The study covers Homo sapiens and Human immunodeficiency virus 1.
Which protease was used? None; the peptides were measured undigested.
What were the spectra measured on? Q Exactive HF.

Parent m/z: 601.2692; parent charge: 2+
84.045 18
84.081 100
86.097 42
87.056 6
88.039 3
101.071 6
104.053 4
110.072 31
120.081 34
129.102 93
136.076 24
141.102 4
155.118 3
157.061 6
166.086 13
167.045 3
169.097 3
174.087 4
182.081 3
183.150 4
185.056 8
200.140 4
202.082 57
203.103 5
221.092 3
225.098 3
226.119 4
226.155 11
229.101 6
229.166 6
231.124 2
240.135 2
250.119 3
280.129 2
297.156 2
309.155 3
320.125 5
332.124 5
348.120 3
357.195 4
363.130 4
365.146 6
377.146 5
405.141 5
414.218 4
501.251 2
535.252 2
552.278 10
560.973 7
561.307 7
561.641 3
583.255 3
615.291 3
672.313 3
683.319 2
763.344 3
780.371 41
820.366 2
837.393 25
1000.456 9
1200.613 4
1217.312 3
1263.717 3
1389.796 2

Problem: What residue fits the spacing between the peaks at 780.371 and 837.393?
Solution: The separation is 57.022, consistent with glycine (G) at residue mass 57.021.

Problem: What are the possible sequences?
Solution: SNYGPMKSGNF
Est. probability: 0.99

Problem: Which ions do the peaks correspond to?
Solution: 166.086: y1, 280.129: y2, 552.278: y5, 683.319: y6, 780.371: y7, 837.393: y8, 1000.456: y9, 202.082: b2, 365.146: b3, 320.125: y3-NH3, 535.252: y5-NH3, 763.344: y7-NH3, 820.366: y8-NH3, 185.056: b2-NH3, 348.120: b3-NH3, 405.141: b4-NH3, 174.087: a2, 357.195: PMK internal, 414.218: GPMK internal, 501.251: PMKSG internal, 615.291: PMKSGN internal, 84.081: imm K-NH3, 87.056: imm N, 104.053: imm M, 120.081: imm F, 136.076: imm Y

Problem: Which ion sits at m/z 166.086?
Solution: The signal at m/z 166.086 is annotated y1: the last residue (F), charge 1+.

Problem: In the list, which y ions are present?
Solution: y1, y2, y5, y6, y7, y8 and y9.

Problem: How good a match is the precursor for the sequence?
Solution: Taking 601.2690 as the calculated m/z, the error equals +0.4 ppm.

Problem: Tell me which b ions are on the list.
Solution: b2 and b3.